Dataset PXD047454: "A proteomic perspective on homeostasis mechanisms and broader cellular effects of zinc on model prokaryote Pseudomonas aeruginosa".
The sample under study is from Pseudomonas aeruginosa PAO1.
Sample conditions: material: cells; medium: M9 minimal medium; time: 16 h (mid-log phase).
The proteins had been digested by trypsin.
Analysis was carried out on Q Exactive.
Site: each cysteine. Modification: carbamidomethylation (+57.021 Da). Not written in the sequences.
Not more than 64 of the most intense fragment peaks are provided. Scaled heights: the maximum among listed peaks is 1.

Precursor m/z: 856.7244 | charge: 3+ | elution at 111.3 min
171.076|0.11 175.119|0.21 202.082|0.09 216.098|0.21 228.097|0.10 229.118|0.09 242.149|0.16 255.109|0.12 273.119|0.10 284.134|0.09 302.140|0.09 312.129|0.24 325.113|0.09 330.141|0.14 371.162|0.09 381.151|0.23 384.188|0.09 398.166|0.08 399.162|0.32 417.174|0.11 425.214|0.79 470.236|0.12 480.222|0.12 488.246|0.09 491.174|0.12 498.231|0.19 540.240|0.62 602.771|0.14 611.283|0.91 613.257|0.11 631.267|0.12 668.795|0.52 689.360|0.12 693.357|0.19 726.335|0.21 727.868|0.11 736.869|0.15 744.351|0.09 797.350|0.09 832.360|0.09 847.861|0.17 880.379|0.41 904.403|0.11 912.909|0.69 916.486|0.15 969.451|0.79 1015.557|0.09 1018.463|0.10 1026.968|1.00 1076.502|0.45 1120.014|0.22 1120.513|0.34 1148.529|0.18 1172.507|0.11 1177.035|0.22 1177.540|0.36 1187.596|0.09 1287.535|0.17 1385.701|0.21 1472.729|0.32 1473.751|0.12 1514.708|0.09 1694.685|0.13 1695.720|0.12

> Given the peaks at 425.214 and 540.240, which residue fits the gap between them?
The separation is 115.026, consistent with aspartate (D) at residue mass 115.027.

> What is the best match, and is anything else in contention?
  SGAGGSVDLLPYDDQGRPQDDYSR | 0.99

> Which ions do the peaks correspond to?
175.119	y1
425.214	y3
540.240	y4
880.379	y7
611.283	y10^2+
668.795	y11^2+
912.909	y15^2+
969.451	y16^2+
1026.968	y17^2+
1076.502	y18^2+
1120.014	y19^2+
1148.529	y20^2+
1177.035	y21^2+
216.098	b3
273.119	b4
330.141	b5
417.174	b6
631.267	b8
744.351	b9
1018.463	y8-H2O
602.771	y10-NH3^2+
847.861	y14-NH3^2+
904.403	y15-NH3^2+
255.109	b4-H2O
312.129	b5-H2O
399.162	b6-H2O
498.231	b7-H2O
613.257	b8-H2O
726.335	b9-H2O
202.082	GGS internal
229.118	DL internal
491.174	PYDD internal
1120.513	y19^2+ isotope
1177.540	y21^2+ isotope
Probable second peptide in the scan: IQSPTGDVNLSQDLAR (2+, m/z 857.44): b2 242.149, y6 689.360, y8 916.486, y9 1015.557, y11 1187.596, y13 1385.701, y14 1472.729